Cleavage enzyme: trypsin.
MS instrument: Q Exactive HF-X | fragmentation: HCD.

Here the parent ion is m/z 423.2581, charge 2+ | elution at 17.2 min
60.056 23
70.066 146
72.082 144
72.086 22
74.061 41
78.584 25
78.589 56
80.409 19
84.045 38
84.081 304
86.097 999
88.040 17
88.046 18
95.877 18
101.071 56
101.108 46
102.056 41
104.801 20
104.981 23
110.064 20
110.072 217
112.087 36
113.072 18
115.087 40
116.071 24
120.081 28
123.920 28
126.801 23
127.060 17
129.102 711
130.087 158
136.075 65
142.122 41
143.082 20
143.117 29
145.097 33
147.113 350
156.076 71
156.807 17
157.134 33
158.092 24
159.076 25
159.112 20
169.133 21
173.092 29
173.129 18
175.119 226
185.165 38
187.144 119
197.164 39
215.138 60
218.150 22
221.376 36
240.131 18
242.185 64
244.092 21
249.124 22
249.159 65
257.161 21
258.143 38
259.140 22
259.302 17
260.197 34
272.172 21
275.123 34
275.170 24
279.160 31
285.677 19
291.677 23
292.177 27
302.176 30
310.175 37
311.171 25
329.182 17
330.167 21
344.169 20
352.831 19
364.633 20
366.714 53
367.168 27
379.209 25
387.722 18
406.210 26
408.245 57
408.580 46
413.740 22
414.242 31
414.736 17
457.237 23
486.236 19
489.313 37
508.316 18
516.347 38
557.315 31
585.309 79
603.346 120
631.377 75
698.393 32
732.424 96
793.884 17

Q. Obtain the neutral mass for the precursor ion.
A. 844.502 Da = 2 × (m/z − 1.00728).

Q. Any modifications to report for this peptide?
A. None.

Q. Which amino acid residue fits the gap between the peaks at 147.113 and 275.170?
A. A residue mass of 128.059, that of glutamine (Q), matches the observed gap of 128.057.

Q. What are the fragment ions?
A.
147.113 y1
275.170 y2
516.347 y4
631.377 y5
732.424 y6
366.714 y6++
215.138 b2
330.167 b3
129.102 y1-H2O
130.087 y1-NH3
257.161 y2-H2O
258.143 y2-NH3
187.144 a2
302.176 a3
74.061 Imm-T
84.045 Imm-Q-NH3
84.081 Imm-K-NH3
86.097 Imm-L/I
88.040 Imm-D
101.071 Imm-Q
101.108 Imm-K

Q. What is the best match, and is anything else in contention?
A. ITDLKQK [0.98]

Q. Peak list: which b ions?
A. b2 and b3.

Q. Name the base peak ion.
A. m/z 86.097 = Imm-L/I; the immonium ion of leucine or isoleucine.

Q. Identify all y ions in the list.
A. y1, y2, y4, y5 and y6.